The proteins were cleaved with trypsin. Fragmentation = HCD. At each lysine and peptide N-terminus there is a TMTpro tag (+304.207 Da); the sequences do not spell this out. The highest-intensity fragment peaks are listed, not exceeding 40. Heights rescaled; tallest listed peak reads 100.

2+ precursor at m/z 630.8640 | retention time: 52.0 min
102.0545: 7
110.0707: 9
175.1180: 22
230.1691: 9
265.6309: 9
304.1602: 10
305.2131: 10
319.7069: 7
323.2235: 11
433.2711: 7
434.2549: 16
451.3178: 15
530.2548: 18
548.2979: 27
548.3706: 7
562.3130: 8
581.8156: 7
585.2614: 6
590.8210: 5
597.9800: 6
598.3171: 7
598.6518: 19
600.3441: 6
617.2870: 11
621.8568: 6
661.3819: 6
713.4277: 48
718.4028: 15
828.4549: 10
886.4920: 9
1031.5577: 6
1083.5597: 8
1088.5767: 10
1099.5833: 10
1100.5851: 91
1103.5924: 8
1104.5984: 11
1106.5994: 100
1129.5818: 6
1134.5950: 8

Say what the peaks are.
y1 +R at 175.1180, y6 at 600.3441, y7 +L at 713.4277, y8 +D at 828.4549, b1 +Q at 433.2711, b2 +D at 548.2979, b3 +L at 661.3819, b4 +G at 718.4028, b6 +PA at 886.4920, prec-H2O^2+ at 621.8568, cleaved tag at 305.2131

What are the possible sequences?
QDLGPAVTR
Confidence: secure, 99%

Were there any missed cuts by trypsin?
Missed sites: 0.

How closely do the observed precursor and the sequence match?
The m/z calculates to 630.8652, so the error is -1.9 ppm.

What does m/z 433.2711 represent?
For m/z 433.2711, the assignment is b1: the first residue (Q), charge 1+.